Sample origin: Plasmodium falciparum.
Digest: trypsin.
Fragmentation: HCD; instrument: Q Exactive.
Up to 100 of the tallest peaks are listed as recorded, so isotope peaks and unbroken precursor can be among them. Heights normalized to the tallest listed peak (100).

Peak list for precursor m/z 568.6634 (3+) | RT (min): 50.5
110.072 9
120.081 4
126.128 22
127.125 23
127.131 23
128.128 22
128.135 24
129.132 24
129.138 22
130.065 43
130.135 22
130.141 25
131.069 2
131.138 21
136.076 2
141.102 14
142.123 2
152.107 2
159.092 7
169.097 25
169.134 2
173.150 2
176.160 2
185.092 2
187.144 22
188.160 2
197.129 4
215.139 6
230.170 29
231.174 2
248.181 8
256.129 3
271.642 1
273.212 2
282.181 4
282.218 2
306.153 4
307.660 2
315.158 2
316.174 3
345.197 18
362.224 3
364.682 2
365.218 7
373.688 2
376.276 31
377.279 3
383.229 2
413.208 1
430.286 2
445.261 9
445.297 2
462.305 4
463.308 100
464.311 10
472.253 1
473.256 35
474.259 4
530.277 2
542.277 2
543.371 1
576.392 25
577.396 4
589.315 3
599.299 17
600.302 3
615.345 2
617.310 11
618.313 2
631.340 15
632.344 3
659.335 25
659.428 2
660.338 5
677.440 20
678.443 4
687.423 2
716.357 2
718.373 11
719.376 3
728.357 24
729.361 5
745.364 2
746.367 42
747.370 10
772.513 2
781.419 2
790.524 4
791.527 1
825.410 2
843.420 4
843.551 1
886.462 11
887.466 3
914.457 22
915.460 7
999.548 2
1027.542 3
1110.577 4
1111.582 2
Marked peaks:
reporter 126.128
reporter 127.125
reporter 127.131
reporter 128.128
reporter 128.135
reporter 129.132
reporter 129.138
reporter 130.135
reporter 130.141
reporter 131.138
int. PA-CO 141.102
imm W 159.092
int. PA 169.097
int. SP 185.092
int. LT-CO 187.144
int. LT-H2O 197.129
int. LT 215.139
intact tag 230.170
intact tag 13C 231.174
int. SPA 256.129
int. PAL 282.181
b1 345.197
y1 376.276
y1 13C 377.279
int. PALT 383.229
a2 445.261
y2-H2O 445.297
y2 463.308
y2 13C 464.311
b2 473.256
b2 13C 474.259
y3 576.392
y3 13C 577.396
a3 631.340
a3 13C 632.344
b3 659.335
y4-H2O 659.428
b3 13C 660.338
y4 677.440
y4 13C 678.443
a4 718.373
a4 13C 719.376
b4-H2O 728.357
b4-H2O 13C 729.361
b4 746.367
b4 13C 747.370
y5-H2O 772.513
y5 790.524
y5 13C 791.527
b5-H2O 825.410
b5 843.420
y6-H2O 843.551
a6 886.462
a6 13C 887.466
b6 914.457
b6 13C 915.460
a7 999.548
b7 1027.542
b8-H2O 1110.577
b8-H2O 13C 1111.582
Peptide candidates: {"(+229.16)-DQWSPALTISK(+229.16)": "99%"}
Share of listed intensity explained: 83% | Bonds covered: 10 of 10 | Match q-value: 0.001 | Source protein: Ubiquitin-conjugating enzyme E2 (PF3D7_1203900, Q8I607) | Location: 91-101 | Organism: Plasmodium falciparum | Observed mass: 1702.968 Da | Stretches of unproven order: none